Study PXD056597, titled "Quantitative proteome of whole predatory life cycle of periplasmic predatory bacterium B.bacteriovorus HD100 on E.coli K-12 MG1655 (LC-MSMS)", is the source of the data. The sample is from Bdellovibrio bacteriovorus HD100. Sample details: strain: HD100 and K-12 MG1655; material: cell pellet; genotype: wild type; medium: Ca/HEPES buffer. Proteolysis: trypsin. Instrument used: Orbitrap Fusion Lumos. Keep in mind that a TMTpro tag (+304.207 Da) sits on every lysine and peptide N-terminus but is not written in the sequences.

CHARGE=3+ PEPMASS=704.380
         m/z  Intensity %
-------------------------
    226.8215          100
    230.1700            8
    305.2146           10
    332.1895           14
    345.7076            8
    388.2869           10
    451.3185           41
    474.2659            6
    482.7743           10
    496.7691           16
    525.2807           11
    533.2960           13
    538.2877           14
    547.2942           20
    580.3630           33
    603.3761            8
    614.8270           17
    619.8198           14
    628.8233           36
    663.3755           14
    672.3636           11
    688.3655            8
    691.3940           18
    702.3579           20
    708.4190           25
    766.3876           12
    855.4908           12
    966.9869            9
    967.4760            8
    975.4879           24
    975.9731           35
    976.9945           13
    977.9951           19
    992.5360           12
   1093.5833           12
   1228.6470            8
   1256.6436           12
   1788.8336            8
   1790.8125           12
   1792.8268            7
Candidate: RSDLSETYFQEK
Assignment confidence: 99%
Mods: only the fixed ones
Theoretical neutral mass: 2110.1192 Da
Bonds covered: 7 of 11
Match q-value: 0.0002
Source protein: Uncharacterized protein (Bd1355, Q6MNA5)
Taxon: Bdellovibrio bacteriovorus
Precursor neutral mass: 2110.118 Da
Order not shown by the fragments: R1-D3, L4-E6
Peak assignments: 451.3185: y1+, 628.8233: b8++, 580.3630: y2+, 708.4190: y3+, 702.3579: b9++, 547.2942: b7++, 691.3940: y3-NH3+, 496.7691: b6++, 332.1895: b3++, 663.3755: b3+, 538.2877: b7-H2O++, 619.8198: b8-H2O++, 1256.6436: b8+, 766.3876: b10++, 992.5360: b6+, 1093.5833: b7+, 855.4908: y4+, 305.2146: tag ion, 345.7076: y3-H2O++, 1228.6470: a8+